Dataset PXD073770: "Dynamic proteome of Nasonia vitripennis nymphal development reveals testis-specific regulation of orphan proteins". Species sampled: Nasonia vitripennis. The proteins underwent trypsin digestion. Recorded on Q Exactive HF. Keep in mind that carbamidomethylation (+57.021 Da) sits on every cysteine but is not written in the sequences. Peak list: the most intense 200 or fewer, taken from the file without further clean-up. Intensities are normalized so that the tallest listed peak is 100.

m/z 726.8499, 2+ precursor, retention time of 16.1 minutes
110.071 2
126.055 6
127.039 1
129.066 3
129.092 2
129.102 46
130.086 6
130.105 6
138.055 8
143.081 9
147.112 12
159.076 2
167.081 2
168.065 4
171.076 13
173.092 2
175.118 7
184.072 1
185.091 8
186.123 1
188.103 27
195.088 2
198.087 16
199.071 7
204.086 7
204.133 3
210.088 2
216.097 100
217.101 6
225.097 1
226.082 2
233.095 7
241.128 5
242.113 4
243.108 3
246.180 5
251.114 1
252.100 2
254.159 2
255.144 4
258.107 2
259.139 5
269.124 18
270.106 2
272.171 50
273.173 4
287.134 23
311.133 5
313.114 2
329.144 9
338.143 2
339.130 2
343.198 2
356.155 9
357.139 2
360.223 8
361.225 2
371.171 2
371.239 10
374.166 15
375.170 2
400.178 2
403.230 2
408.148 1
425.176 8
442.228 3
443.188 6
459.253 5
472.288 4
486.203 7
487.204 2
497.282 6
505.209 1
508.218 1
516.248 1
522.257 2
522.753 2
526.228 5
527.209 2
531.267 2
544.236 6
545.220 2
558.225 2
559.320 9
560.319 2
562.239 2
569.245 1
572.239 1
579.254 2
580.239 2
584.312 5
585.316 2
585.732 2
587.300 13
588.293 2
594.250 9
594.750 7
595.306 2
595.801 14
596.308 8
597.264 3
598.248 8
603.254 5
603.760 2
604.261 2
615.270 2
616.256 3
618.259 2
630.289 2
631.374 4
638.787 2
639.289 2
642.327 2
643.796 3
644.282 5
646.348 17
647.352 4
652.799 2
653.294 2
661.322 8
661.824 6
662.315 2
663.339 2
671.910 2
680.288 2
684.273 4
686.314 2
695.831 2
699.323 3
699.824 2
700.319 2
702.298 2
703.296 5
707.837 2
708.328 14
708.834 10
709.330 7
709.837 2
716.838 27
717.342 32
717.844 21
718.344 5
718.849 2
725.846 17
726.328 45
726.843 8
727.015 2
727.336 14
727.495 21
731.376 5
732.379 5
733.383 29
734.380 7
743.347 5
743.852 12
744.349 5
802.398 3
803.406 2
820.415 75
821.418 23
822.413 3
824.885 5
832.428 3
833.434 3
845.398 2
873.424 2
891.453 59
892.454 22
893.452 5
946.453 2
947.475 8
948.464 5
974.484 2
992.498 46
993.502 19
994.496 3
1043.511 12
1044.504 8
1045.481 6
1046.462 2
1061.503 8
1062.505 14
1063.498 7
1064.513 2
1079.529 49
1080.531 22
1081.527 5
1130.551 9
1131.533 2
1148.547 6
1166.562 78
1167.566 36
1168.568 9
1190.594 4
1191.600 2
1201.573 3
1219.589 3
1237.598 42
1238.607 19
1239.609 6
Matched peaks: int. AS (159.08), int. TA (173.09), y1 (175.12), a2 (188.10), b2-H2O (198.09), b2-NH3 (199.07), b2 (216.10), b2 13C (217.10), y2-H2O (254.16), y2-NH3 (255.14), a3 (259.14), b3-H2O (269.12), b3-NH3 (270.11), y2 (272.17), y2 13C (273.17), b3 (287.13), b4-H2O (356.16), b4-NH3 (357.14), y3 (371.24), b4 (374.17), b4 13C (375.17), b5-H2O (443.19), y4 (472.29), y11-H2O²⁺ (531.27), b6-H2O (544.24), b6-NH3 (545.22), y5 (559.32), y5 13C (560.32), b7-H2O (615.27), b7-NH3 (616.26), y6 (646.35), y6 13C (647.35), b8-H2O (702.30), precursor²⁺ (726.84), y7 (733.38), y7 13C (734.38), y8-H2O (802.40), y8-H2O 13C (803.41), y8 (820.42), y8 13C (821.42), y9 (891.45), y9 13C (892.45), y9 13C2 (893.45), y10-H2O (974.48), y10 (992.50), y10 13C (993.50), y11-NH3 (1062.51), y11 (1079.53), y11 13C (1080.53), y11 13C2 (1081.53), y12-H2O (1148.55), y12 (1166.56), y12 13C (1167.57), y12 13C2 (1168.57), y13-H2O (1219.59), y13 (1237.60), y13 13C (1238.61), y13 13C2 (1239.61)
Top candidate: NTASSTASSSSTVPR (99%)
Theoretical neutral mass: 1451.6852 Da | Mass error: +0.0 ppm | From protein: Uncharacterized protein (100118242, A0A7M7G364) | Residues: 36-50